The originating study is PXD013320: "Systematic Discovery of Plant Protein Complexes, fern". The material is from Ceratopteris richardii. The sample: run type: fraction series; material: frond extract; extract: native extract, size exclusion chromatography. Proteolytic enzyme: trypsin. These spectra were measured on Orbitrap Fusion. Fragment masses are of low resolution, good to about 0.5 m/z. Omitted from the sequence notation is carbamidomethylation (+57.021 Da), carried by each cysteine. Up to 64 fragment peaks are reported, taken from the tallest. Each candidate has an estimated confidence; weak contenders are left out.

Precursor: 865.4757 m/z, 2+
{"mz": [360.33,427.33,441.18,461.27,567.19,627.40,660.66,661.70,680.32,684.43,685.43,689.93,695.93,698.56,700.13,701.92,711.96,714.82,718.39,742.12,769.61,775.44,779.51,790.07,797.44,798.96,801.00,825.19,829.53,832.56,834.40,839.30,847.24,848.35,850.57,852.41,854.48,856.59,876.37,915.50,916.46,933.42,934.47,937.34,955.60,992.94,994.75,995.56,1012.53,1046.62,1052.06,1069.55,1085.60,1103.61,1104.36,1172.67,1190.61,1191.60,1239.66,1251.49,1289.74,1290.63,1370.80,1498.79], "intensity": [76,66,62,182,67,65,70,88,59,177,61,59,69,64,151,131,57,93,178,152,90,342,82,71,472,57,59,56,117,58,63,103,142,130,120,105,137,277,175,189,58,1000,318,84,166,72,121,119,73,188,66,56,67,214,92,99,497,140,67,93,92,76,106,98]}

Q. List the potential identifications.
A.
  IDVLVSGIGTGGTVTGAGR	99%

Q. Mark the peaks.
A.
933.42 y11
1190.61 y14
797.44 b8
775.44 y9
934.47 y11 13C
856.59 prec-H2O++
1103.61 y13
915.50 y11-H2O
1046.62 y12
461.27 y5
718.39 y8
684.43 b7
876.37 y10
955.60 b10
1191.60 y14 13C
854.48 b9
701.92 y16++
1370.80 b15
1172.67 y14-H2O
1498.79 b17
1289.74 y15
779.51 b8-H2O
360.33 y4
1290.63 y15 13C
1012.53 b11
1085.60 y13-H2O
627.40 b6
441.18 b4
685.43 b7 13C
1069.55 b12

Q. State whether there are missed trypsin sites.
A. No missed cleavages.

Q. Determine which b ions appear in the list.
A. b4, b6, b7, b8, b9, b10, b11, b12, b15 and b17.